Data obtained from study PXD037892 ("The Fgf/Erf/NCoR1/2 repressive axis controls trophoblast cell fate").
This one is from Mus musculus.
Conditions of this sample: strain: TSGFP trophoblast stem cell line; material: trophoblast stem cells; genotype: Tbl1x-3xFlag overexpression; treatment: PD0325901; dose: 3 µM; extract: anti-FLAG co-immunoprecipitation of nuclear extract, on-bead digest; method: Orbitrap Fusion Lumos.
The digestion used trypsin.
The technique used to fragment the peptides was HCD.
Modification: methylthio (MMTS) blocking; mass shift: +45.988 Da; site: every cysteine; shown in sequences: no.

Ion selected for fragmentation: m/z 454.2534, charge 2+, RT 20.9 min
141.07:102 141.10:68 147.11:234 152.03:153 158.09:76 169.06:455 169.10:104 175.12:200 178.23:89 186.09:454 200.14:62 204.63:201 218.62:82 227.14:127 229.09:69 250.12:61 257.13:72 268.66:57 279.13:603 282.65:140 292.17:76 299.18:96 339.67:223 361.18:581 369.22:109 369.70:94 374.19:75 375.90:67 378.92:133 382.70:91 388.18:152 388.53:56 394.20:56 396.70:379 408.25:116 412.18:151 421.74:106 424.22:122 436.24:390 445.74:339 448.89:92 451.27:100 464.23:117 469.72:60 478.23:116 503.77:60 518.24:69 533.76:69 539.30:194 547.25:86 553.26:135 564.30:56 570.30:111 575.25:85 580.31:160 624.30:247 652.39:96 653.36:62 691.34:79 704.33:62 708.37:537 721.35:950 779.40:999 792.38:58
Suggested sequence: KAQEYIR (confidence 0.98)
PTMs: none; Elemental formula: C40H66N12O12; Mass error: -0.1 ppm; Matched intensity: 22%; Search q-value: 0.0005; Measured neutral mass: 906.492 Da
Peaks accounted for:
- y1-NH3, 158.09
- y1, 175.12
- b2, 200.14
- precursor-NH3^2+, 445.74
- y3, 451.27
- y4, 580.31
- y5-NH3, 691.34
- y5, 708.37
- y6, 779.40